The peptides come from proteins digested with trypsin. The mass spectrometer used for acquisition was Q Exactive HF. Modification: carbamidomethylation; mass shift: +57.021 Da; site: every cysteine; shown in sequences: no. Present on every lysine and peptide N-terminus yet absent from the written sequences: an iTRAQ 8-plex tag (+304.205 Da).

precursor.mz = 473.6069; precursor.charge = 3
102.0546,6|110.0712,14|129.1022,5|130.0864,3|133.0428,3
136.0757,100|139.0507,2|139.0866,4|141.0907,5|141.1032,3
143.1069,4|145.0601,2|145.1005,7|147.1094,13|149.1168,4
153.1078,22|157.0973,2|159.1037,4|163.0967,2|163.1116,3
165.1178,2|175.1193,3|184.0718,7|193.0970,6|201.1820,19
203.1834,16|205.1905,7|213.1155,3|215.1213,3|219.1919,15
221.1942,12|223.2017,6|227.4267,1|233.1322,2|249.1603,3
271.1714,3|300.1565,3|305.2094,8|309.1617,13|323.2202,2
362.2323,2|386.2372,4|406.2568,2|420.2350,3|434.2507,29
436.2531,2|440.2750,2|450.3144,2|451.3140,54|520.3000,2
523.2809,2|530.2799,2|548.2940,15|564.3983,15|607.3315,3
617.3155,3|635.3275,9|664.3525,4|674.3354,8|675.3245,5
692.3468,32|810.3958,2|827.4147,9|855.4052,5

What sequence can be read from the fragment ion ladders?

Converting the precursor at m/z 473.6069 (3+) to neutral mass gives 1417.799 Da.

Reading the b ions from the N-terminus, with a proton (1.007) as the start:
b1 434.2507: +433.2434 = E with the terminal +304.21
b2 548.2940: +114.0433 = N
b3 635.3275: +87.0335 = S
b4 692.3468: +57.0193 = G
b5 855.4052: +163.0584 = Y
From the end of the b ladder to the whole peptide (MH+, less water): 545.39 = a gap that could be K(+304.21) + L/I

Putting the steps together: ENSGY{545.39}. This is not a full sequence.

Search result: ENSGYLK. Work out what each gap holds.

545.39 = LK[iTRAQ8plex] (calculated 545.384)
Peptide mass: 1417.803 Da (calculated).

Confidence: 99%
Peak labels: 102.0546 immonium E; 136.0757 immonium Y; 145.0601 internal SG; 305.2094 intact tag; 406.2568 a1; 434.2507 b1; 451.3140 y1; 520.3000 a2; 530.2799 b2-H2O; 548.2940 b2; 564.3983 y2; 607.3315 a3; 617.3155 b3-H2O; 635.3275 b3; 664.3525 a4; 674.3354 b4-H2O; 675.3245 b4-NH3; 692.3468 b4; 827.4147 a5; 855.4052 b5